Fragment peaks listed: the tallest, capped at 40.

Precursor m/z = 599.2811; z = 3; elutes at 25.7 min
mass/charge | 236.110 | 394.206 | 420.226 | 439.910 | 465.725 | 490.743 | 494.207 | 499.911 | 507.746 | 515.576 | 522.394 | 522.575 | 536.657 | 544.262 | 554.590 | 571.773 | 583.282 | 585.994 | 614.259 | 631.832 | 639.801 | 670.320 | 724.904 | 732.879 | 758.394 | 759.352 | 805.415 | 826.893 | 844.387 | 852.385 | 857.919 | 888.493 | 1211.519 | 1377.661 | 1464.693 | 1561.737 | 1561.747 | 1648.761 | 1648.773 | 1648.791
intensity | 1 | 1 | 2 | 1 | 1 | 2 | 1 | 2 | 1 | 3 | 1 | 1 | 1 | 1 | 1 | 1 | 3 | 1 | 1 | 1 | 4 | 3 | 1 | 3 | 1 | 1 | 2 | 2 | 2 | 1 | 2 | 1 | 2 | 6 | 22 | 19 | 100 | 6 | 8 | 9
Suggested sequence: FSPSVDRYSSSYSASR (confidence 0.99)
PTMs: none | Monoisotopic mass: 1794.8173 Da | Precursor error: +2.3 ppm
Peak assignments: 420.226 (y4), 583.282 (y5), 670.320 (y6), 844.387 (y8), 639.801 (y11(2+)), 1377.661 (y12), 1464.693 (y13), 1561.737 (y14), 1648.761 (y15), 759.352 (b14-NH3(2+))

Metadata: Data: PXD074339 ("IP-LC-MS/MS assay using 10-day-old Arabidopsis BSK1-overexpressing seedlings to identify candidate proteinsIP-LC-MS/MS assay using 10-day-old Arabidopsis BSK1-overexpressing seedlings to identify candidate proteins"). The sample originates from Arabidopsis thaliana. Experimental condition: material: seedlings; time: 10 days; extract: anti-GFP immunoprecipitation. Peptides were generated by digestion with trypsin. Acquisition: CID on timsTOF Pro.